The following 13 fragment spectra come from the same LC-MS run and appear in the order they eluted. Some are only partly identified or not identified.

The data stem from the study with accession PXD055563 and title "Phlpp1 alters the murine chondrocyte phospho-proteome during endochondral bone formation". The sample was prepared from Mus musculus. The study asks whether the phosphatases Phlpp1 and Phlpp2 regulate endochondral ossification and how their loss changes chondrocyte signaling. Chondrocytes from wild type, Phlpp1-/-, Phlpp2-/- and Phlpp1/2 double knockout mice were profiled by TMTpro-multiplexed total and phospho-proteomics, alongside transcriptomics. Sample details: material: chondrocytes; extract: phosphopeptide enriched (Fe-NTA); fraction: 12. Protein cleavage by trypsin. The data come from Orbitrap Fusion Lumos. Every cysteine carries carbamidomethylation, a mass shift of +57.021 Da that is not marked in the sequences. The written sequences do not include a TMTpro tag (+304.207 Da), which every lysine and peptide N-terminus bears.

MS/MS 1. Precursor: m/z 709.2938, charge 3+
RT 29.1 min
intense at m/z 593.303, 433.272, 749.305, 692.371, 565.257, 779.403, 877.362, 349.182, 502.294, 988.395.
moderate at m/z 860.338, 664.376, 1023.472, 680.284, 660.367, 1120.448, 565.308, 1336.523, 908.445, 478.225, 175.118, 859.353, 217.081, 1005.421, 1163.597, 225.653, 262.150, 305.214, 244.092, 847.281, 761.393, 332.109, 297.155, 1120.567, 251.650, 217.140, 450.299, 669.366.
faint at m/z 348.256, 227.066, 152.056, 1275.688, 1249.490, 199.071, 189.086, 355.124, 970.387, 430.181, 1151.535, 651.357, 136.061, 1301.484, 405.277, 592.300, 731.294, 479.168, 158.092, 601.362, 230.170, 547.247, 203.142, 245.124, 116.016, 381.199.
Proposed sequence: QCVSEDQQS[+79.9663]DSESSR
Probability: 99%
Theoretical neutral mass: 2124.8592 Da
Intensity explained: 71%
Protein match: T-complex protein 11-like protein 2 (Tcp11l2, Q8K1H7)
Observed mass: 2124.860 Da
Order taken from the database: none
Explained peaks:
m/z 593.303: b2
m/z 433.272: b1
m/z 749.305: y7-H3PO4
m/z 692.371: b3
m/z 565.257: y5
m/z 779.403: b4
m/z 877.362: y8-H3PO4
m/z 349.182: y3
m/z 664.376: a3
m/z 1023.472: b6
m/z 680.284: y6
m/z 1120.448: y10-H3PO4
m/z 565.308: a2
m/z 1336.523: y12-H3PO4
m/z 908.445: b5
m/z 478.225: y4
m/z 175.118: y1
m/z 217.081: internal SE
m/z 1005.421: y9-H3PO4
m/z 262.150: y2
m/z 305.214: tag ion
m/z 244.092: internal DQ
m/z 847.281: y7
m/z 761.393: b4-H2O
m/z 332.109: internal SED
m/z 1249.490: y11-H3PO4
m/z 199.071: internal SE-H2O
m/z 189.086: internal SE-CO
m/z 1151.535: b7
m/z 405.277: a1
m/z 479.168: y8-H2O(2+)
m/z 158.092: y1-NH3
m/z 547.247: y5-H2O
m/z 245.124: y2-NH3

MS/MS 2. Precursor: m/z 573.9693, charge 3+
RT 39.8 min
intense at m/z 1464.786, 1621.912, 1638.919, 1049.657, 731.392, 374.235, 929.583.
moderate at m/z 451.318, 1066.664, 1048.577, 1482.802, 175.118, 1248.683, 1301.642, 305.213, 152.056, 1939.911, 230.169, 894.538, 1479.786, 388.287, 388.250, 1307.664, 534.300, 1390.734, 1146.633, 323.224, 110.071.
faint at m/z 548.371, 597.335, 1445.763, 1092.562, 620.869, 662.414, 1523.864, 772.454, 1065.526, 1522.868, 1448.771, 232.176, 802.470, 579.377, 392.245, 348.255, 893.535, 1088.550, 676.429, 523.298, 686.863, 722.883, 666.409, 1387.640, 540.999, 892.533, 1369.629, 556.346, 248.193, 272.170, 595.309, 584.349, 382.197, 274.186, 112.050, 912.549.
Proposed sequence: S[+79.9663]PEREASGAK
Probability: 85%
Runners-up: other (15%)
Theoretical neutral mass: 1718.8850 Da
Intensity explained: 8%
Protein match: NF-kappa-B-activating protein (Nkap, Q9D0F4)
Observed mass: 1718.886 Da
Order taken from the database: P2-A6, G8-A9
Explained peaks:
m/z 451.318: y1
m/z 1248.683: y9
m/z 305.213: tag ion
m/z 579.377: y3
m/z 666.409: y4

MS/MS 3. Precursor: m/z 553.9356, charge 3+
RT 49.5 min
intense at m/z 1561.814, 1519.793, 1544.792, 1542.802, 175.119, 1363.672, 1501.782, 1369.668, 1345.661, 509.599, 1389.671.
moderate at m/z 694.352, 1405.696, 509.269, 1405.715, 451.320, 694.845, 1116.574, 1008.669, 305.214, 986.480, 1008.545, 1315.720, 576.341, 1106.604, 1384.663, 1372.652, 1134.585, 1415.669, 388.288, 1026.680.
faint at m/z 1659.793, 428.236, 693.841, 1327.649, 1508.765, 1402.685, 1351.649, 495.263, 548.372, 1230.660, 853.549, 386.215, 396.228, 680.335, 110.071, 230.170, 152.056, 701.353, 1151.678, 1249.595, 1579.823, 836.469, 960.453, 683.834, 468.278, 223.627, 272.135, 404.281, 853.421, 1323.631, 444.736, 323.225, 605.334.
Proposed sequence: RDGWS[+79.9663]LDRDR
Probability: 90%
Theoretical neutral mass: 1658.7851 Da
Intensity explained: 15%
Protein match: RNA-binding protein 15 (Rbm15, Q0VBL3)
Observed mass: 1658.785 Da
Order taken from the database: R1-D2, G3-D7, R8-D9
Explained peaks:
m/z 175.119: y1
m/z 694.352: b9-H3PO4(2+)
m/z 1116.574: b7-H3PO4
m/z 305.214: tag ion
m/z 986.480: y8-H3PO4
m/z 576.341: b2
m/z 1659.793: precursor
m/z 428.236: y3-H2O
m/z 223.627: y3(2+)
m/z 272.135: y2-H2O
m/z 444.736: b5-H3PO4(2+)

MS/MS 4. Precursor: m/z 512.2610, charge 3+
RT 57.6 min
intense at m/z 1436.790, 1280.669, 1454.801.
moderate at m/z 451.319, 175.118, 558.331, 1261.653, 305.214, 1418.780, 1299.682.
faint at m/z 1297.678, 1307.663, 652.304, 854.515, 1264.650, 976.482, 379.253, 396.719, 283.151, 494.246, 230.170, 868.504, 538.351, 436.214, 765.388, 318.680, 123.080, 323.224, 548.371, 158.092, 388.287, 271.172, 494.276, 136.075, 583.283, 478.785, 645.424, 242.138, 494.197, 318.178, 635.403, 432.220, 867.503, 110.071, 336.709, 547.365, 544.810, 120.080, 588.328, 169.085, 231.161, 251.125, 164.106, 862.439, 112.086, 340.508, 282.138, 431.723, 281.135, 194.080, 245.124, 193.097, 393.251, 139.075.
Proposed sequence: RGGPIS[+79.9663]FSSSR
Probability: 99%
Theoretical neutral mass: 1533.7625 Da
Intensity explained: 21%
Protein match: Myosin-10 (Myh10, Q61879)
Observed mass: 1533.761 Da
Order taken from the database: G2-P4
Explained peaks:
m/z 175.118: y1
m/z 558.331: b3-NH3
m/z 305.214: tag ion
m/z 652.304: y6-H3PO4
m/z 854.515: b6-H3PO4
m/z 976.482: y10-H3PO4
m/z 436.214: y4
m/z 765.388: y7-H3PO4
m/z 158.092: y1-NH3
m/z 583.283: y5
m/z 336.709: b4(2+)
m/z 547.365: a3
m/z 544.810: b8-H3PO4(2+)
m/z 120.080: imm. F
m/z 588.328: b9-H3PO4(2+)
m/z 231.161: b1(2+)
m/z 862.439: y8-H3PO4
m/z 112.086: imm. R-NH3
m/z 431.723: y8-H3PO4(2+)
m/z 245.124: y2-NH3
m/z 393.251: b5(2+)

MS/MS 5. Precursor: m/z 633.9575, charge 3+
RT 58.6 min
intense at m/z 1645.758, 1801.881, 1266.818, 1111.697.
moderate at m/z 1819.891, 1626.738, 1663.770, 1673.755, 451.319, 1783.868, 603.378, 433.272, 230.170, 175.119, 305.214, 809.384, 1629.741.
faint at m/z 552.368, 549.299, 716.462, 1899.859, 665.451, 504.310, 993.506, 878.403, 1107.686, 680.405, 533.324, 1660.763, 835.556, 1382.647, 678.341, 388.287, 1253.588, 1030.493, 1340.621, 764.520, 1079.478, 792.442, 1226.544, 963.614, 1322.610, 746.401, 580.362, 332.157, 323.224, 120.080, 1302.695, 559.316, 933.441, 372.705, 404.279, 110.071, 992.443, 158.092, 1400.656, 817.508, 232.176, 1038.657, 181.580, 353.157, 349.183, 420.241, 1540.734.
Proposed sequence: DRFSNS[+79.9663]MESLSSR
Probability: 85%
Runners-up: other (15%)
Theoretical neutral mass: 1898.8518 Da
Intensity explained: 17%
Protein match: Inactive tyrosine-protein kinase PEAK1 (Peak1, Q69Z38)
Observed mass: 1898.851 Da
Order taken from the database: R2-S6, S9-L10
Explained peaks:
m/z 175.119: y1
m/z 305.214: tag ion
m/z 809.384: y7
m/z 549.299: y5
m/z 1899.859: precursor
m/z 993.506: b6-H3PO4
m/z 878.403: y8-H3PO4
m/z 1382.647: y12-H3PO4
m/z 678.341: y6
m/z 1253.588: b8-H3PO4
m/z 1340.621: b9-H3PO4
m/z 1079.478: y10-H3PO4
m/z 1226.544: y11-H3PO4
m/z 332.157: y3-NH3
m/z 120.080: imm. F
m/z 559.316: b2-NH3
m/z 992.443: y9-H3PO4
m/z 158.092: y1-NH3
m/z 349.183: y3
m/z 420.241: b1
m/z 1540.734: b11-H3PO4

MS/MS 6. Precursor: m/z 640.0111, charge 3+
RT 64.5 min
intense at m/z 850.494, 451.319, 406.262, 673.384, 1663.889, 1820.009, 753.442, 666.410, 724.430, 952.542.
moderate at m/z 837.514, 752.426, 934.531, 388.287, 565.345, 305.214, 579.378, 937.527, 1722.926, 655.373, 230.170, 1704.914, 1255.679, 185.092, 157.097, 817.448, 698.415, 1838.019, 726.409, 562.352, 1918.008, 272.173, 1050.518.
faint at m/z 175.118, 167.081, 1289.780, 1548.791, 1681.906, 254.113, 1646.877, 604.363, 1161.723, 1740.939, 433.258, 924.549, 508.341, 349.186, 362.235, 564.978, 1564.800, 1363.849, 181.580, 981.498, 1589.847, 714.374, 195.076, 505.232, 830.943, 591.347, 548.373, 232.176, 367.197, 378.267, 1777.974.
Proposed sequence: TPTS[+79.9663]PLSPSSQK
Probability: 99%
Theoretical neutral mass: 1917.0106 Da
Intensity explained: 48%
Protein match: Centrosome-associated protein 350 (Cep350, E9Q309)
Observed mass: 1917.011 Da
Order taken from the database: P2-T3, S4-L6
Explained peaks:
m/z 850.494: y5
m/z 451.319: y1
m/z 406.262: b1
m/z 673.384: b4-H3PO4
m/z 753.442: y4
m/z 666.410: y3
m/z 305.214: tag ion
m/z 579.378: y2
m/z 937.527: y6
m/z 185.092: internal SP
m/z 157.097: internal SP-CO
m/z 562.352: y2-NH3
m/z 1918.008: precursor
m/z 1050.518: b7-H2O
m/z 167.081: internal SP-H2O
m/z 604.363: b3
m/z 981.498: b6
m/z 378.267: a1

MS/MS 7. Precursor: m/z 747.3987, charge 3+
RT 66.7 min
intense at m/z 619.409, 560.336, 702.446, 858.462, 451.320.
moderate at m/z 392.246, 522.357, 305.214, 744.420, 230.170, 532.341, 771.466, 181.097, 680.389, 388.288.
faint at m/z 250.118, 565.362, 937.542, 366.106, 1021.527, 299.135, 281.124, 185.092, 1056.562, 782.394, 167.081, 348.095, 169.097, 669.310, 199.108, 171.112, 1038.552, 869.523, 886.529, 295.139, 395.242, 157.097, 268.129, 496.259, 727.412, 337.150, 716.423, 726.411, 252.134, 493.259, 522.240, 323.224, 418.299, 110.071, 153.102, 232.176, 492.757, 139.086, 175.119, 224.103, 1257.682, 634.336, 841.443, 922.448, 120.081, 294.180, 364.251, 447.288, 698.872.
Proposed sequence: SPAPSNPTLSPST[+79.9663]PAK
Probability: 95%
Theoretical neutral mass: 2239.1747 Da
Intensity explained: 77%
Protein match: Myb-binding protein 1A (Mybbp1a, Q7TPV4)
Observed mass: 2239.174 Da
Order taken from the database: P2-A3, P4-S5, P7-T8, L9-S10, P11-T13
Explained peaks:
m/z 619.409: y3
m/z 560.336: b3
m/z 702.446: y4-H3PO4
m/z 858.462: b6
m/z 451.320: y1
m/z 392.246: b1
m/z 522.357: y2
m/z 305.214: tag ion
m/z 744.420: b5
m/z 532.341: a3
m/z 181.097: internal PT-H2O
m/z 366.106: internal PST[+79.9663]
m/z 299.135: internal PSN
m/z 281.124: internal PSN-H2O
m/z 185.092: internal PS
m/z 1056.562: b8
m/z 167.081: internal PS-H2O
m/z 348.095: internal PST[+79.9663]-H2O
m/z 169.097: internal PA
m/z 199.108: internal PT
m/z 171.112: internal PT-CO
m/z 1038.552: b8-H2O
m/z 886.529: y6-H3PO4
m/z 395.242: y5-H3PO4(2+)
m/z 157.097: internal PS-CO
m/z 716.423: a5
m/z 726.411: b5-H2O
m/z 493.259: y6(2+) isotope
m/z 492.757: y6(2+)
m/z 634.336: y9-H2O(2+)
m/z 841.443: b6-NH3
m/z 364.251: a1

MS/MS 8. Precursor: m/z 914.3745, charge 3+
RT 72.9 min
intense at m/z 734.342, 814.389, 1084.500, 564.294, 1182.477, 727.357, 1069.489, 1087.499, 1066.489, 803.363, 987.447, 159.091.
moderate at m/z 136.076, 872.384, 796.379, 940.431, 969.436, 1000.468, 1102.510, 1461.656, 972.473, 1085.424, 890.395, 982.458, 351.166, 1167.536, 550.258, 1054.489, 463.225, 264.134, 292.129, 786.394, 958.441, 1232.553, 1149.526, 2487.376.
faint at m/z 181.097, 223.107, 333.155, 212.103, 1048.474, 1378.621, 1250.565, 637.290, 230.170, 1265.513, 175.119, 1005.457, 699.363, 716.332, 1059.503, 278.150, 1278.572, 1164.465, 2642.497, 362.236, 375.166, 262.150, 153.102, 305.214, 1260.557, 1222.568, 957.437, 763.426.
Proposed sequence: GSDYSWSYQT[+79.9663]PPSS[+79.9663]PSSSNSR
Probability: 98%
Theoretical neutral mass: 2740.1016 Da
Intensity explained: 73%
Protein match: Protein MTSS 2 (Mtss2, Q6P9S0)
Observed mass: 2740.102 Da
Order taken from the database: S2-D3, P12-S14, S18-N19
Explained peaks:
m/z 734.342: y7
m/z 814.389: b5
m/z 1084.500: y11-H3PO4
m/z 564.294: b3
m/z 1182.477: y11
m/z 727.357: b4
m/z 1069.489: b7-H2O
m/z 1087.499: b7
m/z 803.363: y8-H3PO4
m/z 987.447: y10-H3PO4
m/z 159.091: imm. W
m/z 136.076: imm. Y
m/z 796.379: b5-H2O
m/z 1000.468: b6
m/z 1461.656: b10-H3PO4
m/z 972.473: a6
m/z 1085.424: y10
m/z 890.395: y9-H3PO4
m/z 982.458: b6-H2O
m/z 550.258: y5
m/z 463.225: y4
m/z 264.134: internal YQ-CO
m/z 292.129: internal YQ
m/z 786.394: a5
m/z 1232.553: b8-H2O
m/z 1378.621: b9
m/z 1250.565: b8
m/z 637.290: y6
m/z 1265.513: y12-H3PO4
m/z 175.119: y1
m/z 699.363: a4
m/z 716.332: y7-H2O
m/z 1059.503: a7
m/z 1164.465: y11-H2O
m/z 362.236: b1
m/z 262.150: y2
m/z 305.214: tag ion
m/z 1222.568: a8

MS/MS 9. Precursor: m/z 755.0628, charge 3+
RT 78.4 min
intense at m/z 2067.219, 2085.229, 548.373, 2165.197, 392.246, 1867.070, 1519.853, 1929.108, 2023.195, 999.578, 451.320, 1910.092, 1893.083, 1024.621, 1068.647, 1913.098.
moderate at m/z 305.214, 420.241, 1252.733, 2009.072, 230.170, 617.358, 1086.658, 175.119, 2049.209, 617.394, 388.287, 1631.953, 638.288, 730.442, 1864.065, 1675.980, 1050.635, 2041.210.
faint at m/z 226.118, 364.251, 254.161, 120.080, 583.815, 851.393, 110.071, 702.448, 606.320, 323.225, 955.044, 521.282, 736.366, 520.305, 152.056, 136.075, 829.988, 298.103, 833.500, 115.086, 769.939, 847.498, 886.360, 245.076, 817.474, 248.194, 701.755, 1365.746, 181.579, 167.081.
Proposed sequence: SPQLSLS[+79.9663]PRPTS[+79.9663]PK
Probability: 95%
Theoretical neutral mass: 2262.1671 Da
Intensity explained: 28%
Protein match: Protein Wiz (Wiz, O88286)
Observed mass: 2262.167 Da
Order taken from the database: P2-Q3, L6-S7, P8-S12
Explained peaks:
m/z 548.373: y2
m/z 392.246: b1
m/z 999.578: b7-H3PO4
m/z 451.320: y1
m/z 1068.647: y7-H3PO4
m/z 305.214: tag ion
m/z 1252.733: b9-H3PO4
m/z 617.358: b3
m/z 617.394: y3-H3PO4
m/z 730.442: b4
m/z 364.251: a1
m/z 583.815: y7(2+)
m/z 702.448: a4
m/z 817.474: b5

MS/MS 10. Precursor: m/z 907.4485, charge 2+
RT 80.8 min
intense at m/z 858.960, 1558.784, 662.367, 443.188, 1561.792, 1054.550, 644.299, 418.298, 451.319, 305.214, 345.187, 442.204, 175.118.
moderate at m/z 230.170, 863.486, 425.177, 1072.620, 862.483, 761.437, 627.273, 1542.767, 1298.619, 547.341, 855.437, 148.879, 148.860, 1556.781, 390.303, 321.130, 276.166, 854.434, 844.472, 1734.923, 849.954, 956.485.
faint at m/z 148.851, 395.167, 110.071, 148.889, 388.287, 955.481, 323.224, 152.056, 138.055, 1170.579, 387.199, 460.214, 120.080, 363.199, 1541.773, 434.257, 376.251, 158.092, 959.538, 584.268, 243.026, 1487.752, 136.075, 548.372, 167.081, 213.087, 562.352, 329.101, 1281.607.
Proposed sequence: IEDVTPIPSDS[+79.9663]TR
Probability: 80%
Runners-up: IEDVTPIPS[+79.9663]DSTR (15%)
Protein match: Small ribosomal subunit protein uS11 (Rps14, P62264)
Observed mass: 1812.882 Da
Explained peaks for the first candidate:
m/z 662.367: b3
m/z 1054.550: y10-H3PO4
m/z 644.299: y6-H3PO4
m/z 418.298: b1
m/z 305.214: tag ion
m/z 345.187: y3-H3PO4
m/z 175.118: y1
m/z 1072.620: b7
m/z 862.483: b5
m/z 761.437: b4
m/z 1298.619: y12-H3PO4
m/z 547.341: b2
m/z 390.303: a1
m/z 276.166: y2
m/z 854.434: y8-H3PO4
m/z 844.472: b5-H2O
m/z 955.481: y9-H3PO4
m/z 460.214: y4-H3PO4
m/z 158.092: y1-NH3
m/z 959.538: b6

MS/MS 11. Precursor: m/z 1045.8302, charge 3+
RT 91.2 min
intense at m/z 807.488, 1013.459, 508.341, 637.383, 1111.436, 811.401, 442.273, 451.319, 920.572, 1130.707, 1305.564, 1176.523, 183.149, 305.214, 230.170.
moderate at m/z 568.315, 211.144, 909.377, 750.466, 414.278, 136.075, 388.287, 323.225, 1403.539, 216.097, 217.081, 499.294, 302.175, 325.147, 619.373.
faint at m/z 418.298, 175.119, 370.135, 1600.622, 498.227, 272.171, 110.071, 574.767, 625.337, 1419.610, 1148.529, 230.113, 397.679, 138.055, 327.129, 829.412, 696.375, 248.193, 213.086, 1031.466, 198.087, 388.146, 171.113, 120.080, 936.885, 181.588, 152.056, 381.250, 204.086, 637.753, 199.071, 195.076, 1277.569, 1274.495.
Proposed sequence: HGS[+79.9663]GADSDYENTQSGDPLLGLEGK
Probability: 98%
Theoretical neutral mass: 3134.4691 Da
Intensity explained: 81%
Protein match: ARF GTPase-activating protein GIT1 (Git1, Q68FF6)
Observed mass: 3134.469 Da
Order taken from the database: S3-A5, S7-D8, N11-D16, P17-L18
Explained peaks:
m/z 807.488: y5
m/z 1013.459: b8-H3PO4
m/z 508.341: y2
m/z 637.383: y3
m/z 1111.436: b8
m/z 811.401: b6-H3PO4
m/z 442.273: b1
m/z 451.319: y1
m/z 920.572: y6
m/z 1130.707: y8
m/z 1305.564: b10-H3PO4
m/z 1176.523: b9-H3PO4
m/z 183.149: internal PL-CO
m/z 305.214: tag ion
m/z 568.315: b3-H3PO4
m/z 211.144: internal PL
m/z 909.377: b6
m/z 750.466: y4
m/z 414.278: a1
m/z 136.075: imm. Y
m/z 1403.539: b10
m/z 216.097: internal NT
m/z 499.294: b2
m/z 619.373: y3-H2O
m/z 1600.622: b12-H2O
m/z 110.071: imm. H
m/z 625.337: b4-H3PO4
m/z 1419.610: b11-H3PO4
m/z 230.113: internal TQ
m/z 397.679: b5(2+)
m/z 696.375: b5-H3PO4
m/z 213.086: internal DP
m/z 198.087: internal NT-H2O
m/z 388.146: internal QSGD
m/z 171.113: internal LG
m/z 381.250: internal PLLG
m/z 637.753: b9(2+)
m/z 1274.495: b9

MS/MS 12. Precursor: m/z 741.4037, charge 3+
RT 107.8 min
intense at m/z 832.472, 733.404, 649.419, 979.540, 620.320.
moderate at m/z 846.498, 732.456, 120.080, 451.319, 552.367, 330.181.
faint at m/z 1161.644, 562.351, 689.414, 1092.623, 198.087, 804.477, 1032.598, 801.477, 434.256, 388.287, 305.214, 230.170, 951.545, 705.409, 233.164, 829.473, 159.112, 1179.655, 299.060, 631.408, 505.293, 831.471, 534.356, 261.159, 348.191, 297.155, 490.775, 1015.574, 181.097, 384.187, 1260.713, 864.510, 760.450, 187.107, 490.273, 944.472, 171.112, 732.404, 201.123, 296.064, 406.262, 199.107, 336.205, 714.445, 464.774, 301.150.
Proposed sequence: EADLVFISVNT[+79.9663]PTK
Probability: 99%
Theoretical neutral mass: 2221.1892 Da
Intensity explained: 89%
Protein match: UDP-glucose 6-dehydrogenase (Ugdh, O70475)
Observed mass: 2221.189 Da
Order taken from the database: N10-T11
Explained peaks:
m/z 832.472: b5
m/z 733.404: b4
m/z 649.419: y3
m/z 979.540: b6
m/z 620.320: b3
m/z 846.498: y5-H3PO4
m/z 732.456: y4-H3PO4
m/z 120.080: imm. F
m/z 451.319: y1
m/z 552.367: y2
m/z 330.181: internal FIS-H2O
m/z 1161.644: b8-H2O
m/z 1092.623: b7
m/z 804.477: a5
m/z 1032.598: y7-H3PO4
m/z 434.256: b1
m/z 305.214: tag ion
m/z 951.545: a6
m/z 705.409: a4
m/z 233.164: internal FI-CO
m/z 159.112: internal SV-CO
m/z 1179.655: b8
m/z 631.408: y3-H2O
m/z 505.293: b2
m/z 534.356: y2-H2O
m/z 261.159: internal FI
m/z 348.191: internal FIS
m/z 181.097: internal PT-H2O
m/z 1260.713: b9-H2O
m/z 187.107: internal SV
m/z 944.472: y5
m/z 171.112: internal PT-CO
m/z 201.123: internal IS
m/z 296.064: internal NT[+79.9663]
m/z 406.262: a1
m/z 199.107: internal PT
m/z 301.150: internal SVN

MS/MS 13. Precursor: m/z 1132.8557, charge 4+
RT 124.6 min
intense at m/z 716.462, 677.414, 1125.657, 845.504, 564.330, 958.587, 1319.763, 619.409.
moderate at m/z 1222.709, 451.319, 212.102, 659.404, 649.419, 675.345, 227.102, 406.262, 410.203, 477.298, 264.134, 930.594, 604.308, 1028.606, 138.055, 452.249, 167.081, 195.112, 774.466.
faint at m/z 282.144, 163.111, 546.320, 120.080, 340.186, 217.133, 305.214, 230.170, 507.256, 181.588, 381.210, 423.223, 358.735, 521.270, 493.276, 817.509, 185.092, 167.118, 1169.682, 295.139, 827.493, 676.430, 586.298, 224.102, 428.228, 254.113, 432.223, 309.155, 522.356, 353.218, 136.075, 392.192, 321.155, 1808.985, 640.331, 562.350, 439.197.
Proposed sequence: TASLPAIPNPFPELTGAAPGS[+79.9663]PPSVAPSSLPPPPSQPPAK
Probability: 50%
Runners-up: TASLPAIPNPFPELTGAAPGSPPS[+79.9663]VAPSSLPPPPSQPPAK (10%); TASLPAIPNPFPELTGAAPGSPPSVAPS[+79.9663]SLPPPPSQPPAK (10%); TASLPAIPNPFPELT[+79.9663]GAAPGSPPSVAPSSLPPPPSQPPAK (10%); other (20%)
Observed mass: 4527.394 Da
Explained peaks for the first candidate:
m/z 716.462: y4
m/z 677.414: b4
m/z 1125.657: y8
m/z 845.504: b6
m/z 564.330: b3
m/z 958.587: b7
m/z 1319.763: y10
m/z 619.409: y3
m/z 1222.709: y9
m/z 451.319: y1
m/z 212.102: internal PN
m/z 659.404: b4-H2O
m/z 649.419: a4
m/z 227.102: internal PE
m/z 406.262: b1
m/z 410.203: internal PPSQ
m/z 477.298: b2
m/z 264.134: internal PPS-H2O
m/z 930.594: a7
m/z 604.308: internal PPPPSQ
m/z 1028.606: y7
m/z 452.249: internal PPSVA
m/z 167.081: internal PS-H2O
m/z 195.112: internal PP
m/z 774.466: b5
m/z 282.144: internal PPS
m/z 546.320: b3-H2O
m/z 120.080: imm. F
m/z 340.186: internal PEL
m/z 305.214: tag ion
m/z 507.256: internal PPPSQ
m/z 381.210: internal PPSV
m/z 358.735: y4(2+)
m/z 493.276: internal PAIPN
m/z 817.509: a6
m/z 185.092: internal PS
m/z 167.118: internal PP-CO
m/z 1169.682: b9
m/z 827.493: b6-H2O
m/z 309.155: internal PNP
m/z 522.356: y2